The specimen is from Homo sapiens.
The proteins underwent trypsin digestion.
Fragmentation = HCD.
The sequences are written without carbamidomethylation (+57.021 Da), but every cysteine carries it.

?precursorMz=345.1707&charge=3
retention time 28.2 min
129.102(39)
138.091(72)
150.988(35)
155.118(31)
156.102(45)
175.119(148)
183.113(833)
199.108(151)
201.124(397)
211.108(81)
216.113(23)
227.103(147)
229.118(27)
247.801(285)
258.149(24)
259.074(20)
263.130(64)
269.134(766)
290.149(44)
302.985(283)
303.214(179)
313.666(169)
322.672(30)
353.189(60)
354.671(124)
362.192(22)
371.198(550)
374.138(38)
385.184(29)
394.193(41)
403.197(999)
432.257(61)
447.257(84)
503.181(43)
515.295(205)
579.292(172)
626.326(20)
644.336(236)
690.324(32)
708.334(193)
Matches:
* EVPEM[Oxidation]EKR 99%
Modified residues: oxidation on M5; Precursor mass error: -0.7 ppm; Matched intensity: 65%; Measured neutral mass: 1032.490 Da; Order not fixed by the main ion series: E1-V2
Annotated peaks: y1 = 175.119; a2 = 201.124; b2-H2O = 211.108; b2 = 229.118; y4-CH4SO++ = 258.149; y6+++ = 269.134; y4++ = 290.149; y2 = 303.214; y5-CH4SO++ = 322.672; y5++ = 354.671; y6-CH4SO++ = 371.198; internal PEM[Oxidation] = 374.138; y6-H2O++ = 394.193; y6++ = 403.197; y3 = 432.257; internal PEM[Oxidation]E = 503.181; y4-CH4SO = 515.295; y4 = 579.292; y5-CH4SO = 644.336; y5-H2O = 690.324; y5 = 708.334